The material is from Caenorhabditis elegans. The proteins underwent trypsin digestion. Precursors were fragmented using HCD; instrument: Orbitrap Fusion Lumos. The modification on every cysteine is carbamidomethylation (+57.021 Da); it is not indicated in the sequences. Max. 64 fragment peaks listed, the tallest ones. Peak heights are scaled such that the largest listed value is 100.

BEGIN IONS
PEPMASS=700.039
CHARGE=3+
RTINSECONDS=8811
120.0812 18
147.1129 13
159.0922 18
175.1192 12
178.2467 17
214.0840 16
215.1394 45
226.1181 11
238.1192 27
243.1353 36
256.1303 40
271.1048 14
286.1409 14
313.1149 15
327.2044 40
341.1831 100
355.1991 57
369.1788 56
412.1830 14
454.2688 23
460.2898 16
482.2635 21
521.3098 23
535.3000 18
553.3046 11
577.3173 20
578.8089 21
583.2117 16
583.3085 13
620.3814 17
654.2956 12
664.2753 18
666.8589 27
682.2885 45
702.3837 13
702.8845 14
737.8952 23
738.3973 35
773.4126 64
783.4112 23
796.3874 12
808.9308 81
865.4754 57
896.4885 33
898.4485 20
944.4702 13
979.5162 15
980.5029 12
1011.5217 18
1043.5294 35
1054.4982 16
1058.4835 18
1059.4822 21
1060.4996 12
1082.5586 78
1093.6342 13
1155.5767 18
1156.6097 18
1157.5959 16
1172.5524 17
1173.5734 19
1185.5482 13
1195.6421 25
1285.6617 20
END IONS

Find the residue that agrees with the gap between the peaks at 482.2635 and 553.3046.
Gap: 71.0411 | Match: alanine (A) | Residue mass: 71.0371

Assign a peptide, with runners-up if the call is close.
[-17.0265]-QSGILAAAAHIALDHADATIR
Estimated probability: 0.99

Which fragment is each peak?
y1 +R at 175.1192 | y4 +ATI at 460.2898 | y7 +HAD at 783.4112 | y8 +D at 898.4485 | y9 +L at 1011.5217 | y10 +A at 1082.5586 | y11 +I at 1195.6421 | y12++ +H at 666.8589 | y13++ +A at 702.3837 | y14++ +A at 737.8952 | y15++ +A at 773.4126 | y16++ +A at 808.9308 | y17++ +L at 865.4754 | b4 at 369.1788 | b5 +L at 482.2635 | b6 +A at 553.3046 | b12-H2O++ at 535.3000 | a4 at 341.1831 | a5 at 454.2688 | internal LAAA at 327.2044 | y13++ M+1 at 702.8845 | y14++ M+1 at 738.3973